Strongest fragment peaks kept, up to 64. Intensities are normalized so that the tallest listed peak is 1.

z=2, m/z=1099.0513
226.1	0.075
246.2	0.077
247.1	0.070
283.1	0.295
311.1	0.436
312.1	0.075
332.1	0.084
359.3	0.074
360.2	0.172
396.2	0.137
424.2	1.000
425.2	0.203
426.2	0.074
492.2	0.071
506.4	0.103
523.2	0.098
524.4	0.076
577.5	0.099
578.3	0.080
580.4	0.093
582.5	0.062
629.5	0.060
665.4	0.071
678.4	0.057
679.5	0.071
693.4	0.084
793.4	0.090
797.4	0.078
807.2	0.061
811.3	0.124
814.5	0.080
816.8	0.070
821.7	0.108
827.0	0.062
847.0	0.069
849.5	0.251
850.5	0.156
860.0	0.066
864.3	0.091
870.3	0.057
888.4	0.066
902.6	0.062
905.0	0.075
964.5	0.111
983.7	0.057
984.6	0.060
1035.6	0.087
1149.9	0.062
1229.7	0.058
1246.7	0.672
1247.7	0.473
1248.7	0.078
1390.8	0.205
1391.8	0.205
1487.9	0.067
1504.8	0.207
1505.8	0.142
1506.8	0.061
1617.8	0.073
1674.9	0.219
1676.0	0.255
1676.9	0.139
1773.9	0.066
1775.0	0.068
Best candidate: M[+15.9949]YIVGLNGSPNADGNTAFLVK
Posterior probability: 99%
PTMs: oxidation on M1 | Precursor error: -0.2 ppm | Share of listed intensity explained: 70% | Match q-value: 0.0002 | Organism: Ruminiclostridium cellulolyticum | Stretches of unproven order: M1-Y2, G8-S9, P10-N11, G14-N15, V20-K21
Fragment assignments:
m/z 246.2: y2+
m/z 359.3: y3+
m/z 506.4: y4+
m/z 577.5: y5+
m/z 678.4: y6+
m/z 849.5: y8+
m/z 964.5: y9+
m/z 1035.6: y10+
m/z 1246.7: y12+
m/z 1390.8: y14+
m/z 1504.8: y15+
m/z 1617.8: y16+
m/z 1674.9: y17+
m/z 1773.9: y18+
m/z 311.1: b2+
m/z 424.2: b3+
m/z 523.2: b4+
m/z 580.4: b5+
m/z 693.4: b6+
m/z 1229.7: y12-NH3+
m/z 1487.9: y15-NH3+
m/z 283.1: a2+
m/z 396.2: a3+
m/z 665.4: a6+
m/z 425.2: b3+ iso1
m/z 850.5: y8+ iso1
m/z 1247.7: y12+ iso1
m/z 1391.8: y14+ iso1
m/z 1505.8: y15+ iso1
m/z 1676.0: y17+ iso1
m/z 1775.0: y18+ iso1

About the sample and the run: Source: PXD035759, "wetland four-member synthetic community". Recorded for this sample: organism: Ruminiclostridium cellulolyticum + Desulfovibrio vulgaris + Methanospirillum hungatei + Methanosaeta concilii; strain: H10 + Hildenborough + JF-1 + GP6; material: cells (quad-culture cell pellet); medium: modified VM medium with 10 g/L cellulose. Proteolytic enzyme: trypsin. Setup: LTQ Orbitrap Elite, HCD. Fragment tolerance: 0.5 m/z.